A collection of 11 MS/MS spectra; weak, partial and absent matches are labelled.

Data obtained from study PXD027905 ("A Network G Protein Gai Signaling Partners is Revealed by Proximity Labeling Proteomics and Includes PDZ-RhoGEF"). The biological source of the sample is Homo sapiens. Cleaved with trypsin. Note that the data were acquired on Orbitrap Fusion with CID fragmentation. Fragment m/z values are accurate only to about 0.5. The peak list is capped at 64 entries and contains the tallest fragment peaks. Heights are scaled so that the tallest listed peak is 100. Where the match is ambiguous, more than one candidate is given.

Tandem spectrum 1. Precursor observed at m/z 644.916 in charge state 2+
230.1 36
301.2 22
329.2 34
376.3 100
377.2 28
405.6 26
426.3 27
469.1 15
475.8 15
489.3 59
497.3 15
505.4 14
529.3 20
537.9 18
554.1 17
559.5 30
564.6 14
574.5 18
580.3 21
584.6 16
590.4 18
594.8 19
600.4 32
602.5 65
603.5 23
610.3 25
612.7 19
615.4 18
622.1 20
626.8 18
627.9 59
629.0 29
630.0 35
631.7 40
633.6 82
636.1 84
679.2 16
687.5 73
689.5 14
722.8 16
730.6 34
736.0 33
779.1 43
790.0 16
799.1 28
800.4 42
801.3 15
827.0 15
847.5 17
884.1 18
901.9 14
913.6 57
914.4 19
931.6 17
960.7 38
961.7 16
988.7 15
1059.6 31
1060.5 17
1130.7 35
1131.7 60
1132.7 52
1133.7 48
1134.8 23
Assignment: [TMT6plex]-VTEQLLK[TMT6plex]
Posterior probability: 60%
Matched peaks: a1 (301.2) | b1 (329.2) | y1 (376.3) | y1 M+1 (377.2) | y2 (489.3) | y3 (602.5) | y3 M+1 (603.5) | p-18^2 (636.1) | b4 (687.5) | y4 (730.6) | b5 (800.4) | b5 M+1 (801.3) | b6 (913.6) | b6 M+1 (914.4) | y6 (960.7) | y6 M+1 (961.7)

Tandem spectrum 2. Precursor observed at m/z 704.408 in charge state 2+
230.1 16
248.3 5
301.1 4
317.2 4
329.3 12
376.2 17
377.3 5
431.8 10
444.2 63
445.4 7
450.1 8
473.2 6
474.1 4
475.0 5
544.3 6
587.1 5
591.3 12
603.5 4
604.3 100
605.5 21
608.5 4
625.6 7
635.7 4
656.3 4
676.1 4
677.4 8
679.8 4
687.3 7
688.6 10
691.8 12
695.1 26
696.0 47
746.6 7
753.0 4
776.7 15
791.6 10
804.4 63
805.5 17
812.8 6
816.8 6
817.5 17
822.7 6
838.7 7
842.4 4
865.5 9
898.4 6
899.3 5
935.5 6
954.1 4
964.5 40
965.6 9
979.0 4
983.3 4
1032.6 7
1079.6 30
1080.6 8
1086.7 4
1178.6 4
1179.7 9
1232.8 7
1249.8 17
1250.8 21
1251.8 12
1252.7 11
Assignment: [TMT6plex]-VDFNVPMK[TMT6plex]
Posterior probability: 65%
Matched peaks: a1 (301.1) | b1 (329.3) | y1 (376.2) | y1 M+1 (377.3) | b2 (444.2) | b2 M+1 (445.4) | b3 (591.3) | y3 (604.3) | y3 M+1 (605.5) | a4 (677.4) | b4-18 (687.3) | b5 (804.4) | b5 M+1 (805.5) | y5 (817.5) | y6 (964.5) | y6 M+1 (965.6) | b7 (1032.6) | y7 (1079.6) | y7 M+1 (1080.6)

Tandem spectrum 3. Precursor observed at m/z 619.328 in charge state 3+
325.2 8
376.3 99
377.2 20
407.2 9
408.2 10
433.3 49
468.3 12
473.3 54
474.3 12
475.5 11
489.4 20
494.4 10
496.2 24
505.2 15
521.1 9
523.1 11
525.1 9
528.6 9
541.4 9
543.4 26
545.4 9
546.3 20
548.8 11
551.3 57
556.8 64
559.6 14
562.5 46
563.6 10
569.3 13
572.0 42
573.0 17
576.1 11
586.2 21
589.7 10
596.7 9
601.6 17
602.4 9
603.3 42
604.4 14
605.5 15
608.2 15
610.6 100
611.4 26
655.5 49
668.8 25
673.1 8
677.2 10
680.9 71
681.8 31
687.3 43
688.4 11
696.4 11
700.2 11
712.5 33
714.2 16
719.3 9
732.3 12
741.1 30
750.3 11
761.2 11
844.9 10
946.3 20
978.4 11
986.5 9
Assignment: no reliable match

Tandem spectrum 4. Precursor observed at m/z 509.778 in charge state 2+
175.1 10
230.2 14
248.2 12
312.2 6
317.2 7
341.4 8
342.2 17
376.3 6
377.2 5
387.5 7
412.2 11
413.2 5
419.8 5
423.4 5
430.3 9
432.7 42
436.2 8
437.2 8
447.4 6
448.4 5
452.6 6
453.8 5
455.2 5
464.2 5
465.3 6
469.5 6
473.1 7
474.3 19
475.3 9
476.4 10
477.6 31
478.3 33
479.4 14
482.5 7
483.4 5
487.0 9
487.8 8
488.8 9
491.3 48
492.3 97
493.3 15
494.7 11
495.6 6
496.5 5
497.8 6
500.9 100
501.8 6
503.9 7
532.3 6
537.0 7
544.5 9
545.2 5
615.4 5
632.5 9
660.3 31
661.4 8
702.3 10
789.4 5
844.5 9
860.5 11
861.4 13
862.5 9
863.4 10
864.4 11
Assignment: [TMT6plex]-SSAGQPSR
Posterior probability: 80%
Matched peaks: y1 (175.1) | b1 (317.2) | y3-17 (342.2) | a2 (376.3) | a3 (447.4) | p-18^2 (500.9) | b4 (532.3) | y5 (544.5) | y6 (615.4) | b5 (660.3) | b5 M+1 (661.4) | y7 (702.3) | b7 (844.5)

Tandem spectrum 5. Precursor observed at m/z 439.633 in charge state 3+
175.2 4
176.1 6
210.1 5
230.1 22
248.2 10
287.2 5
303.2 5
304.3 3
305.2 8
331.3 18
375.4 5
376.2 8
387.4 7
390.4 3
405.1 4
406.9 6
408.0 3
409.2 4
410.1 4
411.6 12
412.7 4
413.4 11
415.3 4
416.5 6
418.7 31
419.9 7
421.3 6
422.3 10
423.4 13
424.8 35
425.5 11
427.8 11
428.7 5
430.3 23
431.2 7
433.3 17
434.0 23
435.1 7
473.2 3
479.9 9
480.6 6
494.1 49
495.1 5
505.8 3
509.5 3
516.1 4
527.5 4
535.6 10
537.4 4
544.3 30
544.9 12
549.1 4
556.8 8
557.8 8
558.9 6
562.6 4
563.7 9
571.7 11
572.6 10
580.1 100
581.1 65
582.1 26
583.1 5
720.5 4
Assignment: unidentified

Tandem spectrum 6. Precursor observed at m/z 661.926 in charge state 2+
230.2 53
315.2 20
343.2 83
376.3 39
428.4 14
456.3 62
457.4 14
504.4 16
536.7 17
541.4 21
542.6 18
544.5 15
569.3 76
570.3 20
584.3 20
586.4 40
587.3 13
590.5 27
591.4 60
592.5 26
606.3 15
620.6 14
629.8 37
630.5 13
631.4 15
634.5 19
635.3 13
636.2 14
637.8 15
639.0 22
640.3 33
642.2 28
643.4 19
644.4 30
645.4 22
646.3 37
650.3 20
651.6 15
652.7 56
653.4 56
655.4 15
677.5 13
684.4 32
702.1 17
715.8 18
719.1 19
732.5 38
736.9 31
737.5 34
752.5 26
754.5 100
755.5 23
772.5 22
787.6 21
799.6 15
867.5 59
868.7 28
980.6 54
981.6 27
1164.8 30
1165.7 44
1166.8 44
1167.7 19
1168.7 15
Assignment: [TMT6plex]-LLLYSQK[TMT6plex]
Posterior probability: 90%
Molecular formula: C57[13C]8H109N11[15N]2O15; Matched intensity: 44%; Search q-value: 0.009; Taxon: Homo sapiens; Residues whose order the peaks leave open: none
Matched peaks: a1 (315.2) | b1 (343.2) | y1 (376.3) | a2 (428.4) | b2 (456.3) | b2 M+1 (457.4) | y2 (504.4) | a3 (541.4) | b3 (569.3) | b3 M+1 (570.3) | y3 (591.4) | y3 M+1 (592.5) | p-18^2 (652.7) | b4 (732.5) | y4 (754.5) | y4 M+1 (755.5) | y5 (867.5) | y5 M+1 (868.7) | y6 (980.6) | y6 M+1 (981.6)

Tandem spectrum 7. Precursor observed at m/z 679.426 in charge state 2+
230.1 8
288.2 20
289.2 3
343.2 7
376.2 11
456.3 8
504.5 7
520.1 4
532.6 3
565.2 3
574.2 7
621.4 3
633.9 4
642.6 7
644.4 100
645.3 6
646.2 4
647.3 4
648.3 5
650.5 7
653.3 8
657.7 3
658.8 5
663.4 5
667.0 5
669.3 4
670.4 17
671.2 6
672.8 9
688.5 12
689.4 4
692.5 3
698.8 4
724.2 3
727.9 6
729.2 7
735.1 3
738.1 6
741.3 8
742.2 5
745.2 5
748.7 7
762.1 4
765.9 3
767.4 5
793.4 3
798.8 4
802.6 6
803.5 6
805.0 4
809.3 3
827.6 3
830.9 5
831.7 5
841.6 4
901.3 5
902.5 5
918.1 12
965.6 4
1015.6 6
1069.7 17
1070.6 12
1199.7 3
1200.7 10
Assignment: unidentified

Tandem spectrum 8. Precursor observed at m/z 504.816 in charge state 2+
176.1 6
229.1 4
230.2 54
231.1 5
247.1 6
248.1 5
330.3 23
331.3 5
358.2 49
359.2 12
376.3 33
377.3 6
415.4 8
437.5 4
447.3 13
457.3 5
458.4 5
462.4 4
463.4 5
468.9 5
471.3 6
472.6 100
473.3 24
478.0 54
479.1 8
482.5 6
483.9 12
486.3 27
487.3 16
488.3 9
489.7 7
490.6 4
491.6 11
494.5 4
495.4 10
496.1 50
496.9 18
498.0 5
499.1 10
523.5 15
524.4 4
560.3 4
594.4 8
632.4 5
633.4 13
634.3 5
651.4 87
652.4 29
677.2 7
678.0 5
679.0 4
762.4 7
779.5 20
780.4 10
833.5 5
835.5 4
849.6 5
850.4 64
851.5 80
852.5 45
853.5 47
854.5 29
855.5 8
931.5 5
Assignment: not identified

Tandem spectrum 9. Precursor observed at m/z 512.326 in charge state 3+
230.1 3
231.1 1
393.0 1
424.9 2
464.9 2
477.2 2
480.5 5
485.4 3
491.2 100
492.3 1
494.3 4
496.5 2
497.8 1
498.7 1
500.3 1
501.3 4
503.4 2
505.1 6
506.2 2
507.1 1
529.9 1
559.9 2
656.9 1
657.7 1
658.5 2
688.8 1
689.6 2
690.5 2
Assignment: unassigned

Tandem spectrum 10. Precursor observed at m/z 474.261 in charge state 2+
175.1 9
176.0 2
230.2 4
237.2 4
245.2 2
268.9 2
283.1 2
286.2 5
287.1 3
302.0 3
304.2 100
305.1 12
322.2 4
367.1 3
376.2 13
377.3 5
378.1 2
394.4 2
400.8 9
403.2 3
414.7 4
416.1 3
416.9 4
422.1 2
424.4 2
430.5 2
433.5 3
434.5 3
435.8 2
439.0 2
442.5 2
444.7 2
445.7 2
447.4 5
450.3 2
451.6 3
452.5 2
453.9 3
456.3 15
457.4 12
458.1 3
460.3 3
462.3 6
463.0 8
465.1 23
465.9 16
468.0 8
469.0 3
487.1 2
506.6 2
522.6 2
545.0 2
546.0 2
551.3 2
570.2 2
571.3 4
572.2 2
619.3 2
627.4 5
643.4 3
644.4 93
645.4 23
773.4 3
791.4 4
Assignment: unassigned

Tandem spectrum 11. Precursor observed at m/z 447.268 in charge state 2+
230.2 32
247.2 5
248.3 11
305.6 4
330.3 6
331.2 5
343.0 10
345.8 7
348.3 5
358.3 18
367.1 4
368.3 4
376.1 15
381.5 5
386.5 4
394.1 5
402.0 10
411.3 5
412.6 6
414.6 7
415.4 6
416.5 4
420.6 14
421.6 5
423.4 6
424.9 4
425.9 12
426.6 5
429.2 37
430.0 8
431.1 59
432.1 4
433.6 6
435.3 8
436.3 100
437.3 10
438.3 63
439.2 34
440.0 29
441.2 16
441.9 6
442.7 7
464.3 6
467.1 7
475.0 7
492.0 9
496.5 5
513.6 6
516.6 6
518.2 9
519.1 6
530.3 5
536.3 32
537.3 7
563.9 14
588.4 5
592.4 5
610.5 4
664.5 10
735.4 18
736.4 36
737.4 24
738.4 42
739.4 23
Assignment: not identified